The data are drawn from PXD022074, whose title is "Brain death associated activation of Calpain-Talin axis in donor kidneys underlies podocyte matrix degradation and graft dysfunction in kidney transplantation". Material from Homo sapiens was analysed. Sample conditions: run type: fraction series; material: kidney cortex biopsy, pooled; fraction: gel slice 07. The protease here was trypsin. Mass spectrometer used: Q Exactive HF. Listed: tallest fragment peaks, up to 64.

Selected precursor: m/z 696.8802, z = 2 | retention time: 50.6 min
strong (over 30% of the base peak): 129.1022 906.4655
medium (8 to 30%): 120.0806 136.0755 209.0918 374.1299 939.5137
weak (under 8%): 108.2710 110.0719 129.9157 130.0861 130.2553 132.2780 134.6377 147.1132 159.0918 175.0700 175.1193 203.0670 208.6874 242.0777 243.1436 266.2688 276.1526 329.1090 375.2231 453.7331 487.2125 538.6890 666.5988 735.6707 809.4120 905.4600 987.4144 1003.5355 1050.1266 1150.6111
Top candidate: NKFSELWIVEK
Probability correct: 99%
Mods: none
Matched intensity: 28%
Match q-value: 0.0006
From protein: Antiviral innate immune response receptor RIG-I (RIGI, O95786)
Taxon: Homo sapiens
Order not fixed by the main ion series: N1-K2, S4-W7
Explained peaks: 120.08 imm F | 129.10 y_1-H2O | 130.09 y_1-NH3 | 147.11 y_1 | 159.09 imm W | 243.14 b_2 | 276.15 y_2 | 375.22 y_3 | 905.46 b_7 | 1003.54 y_8 | 1150.61 y_9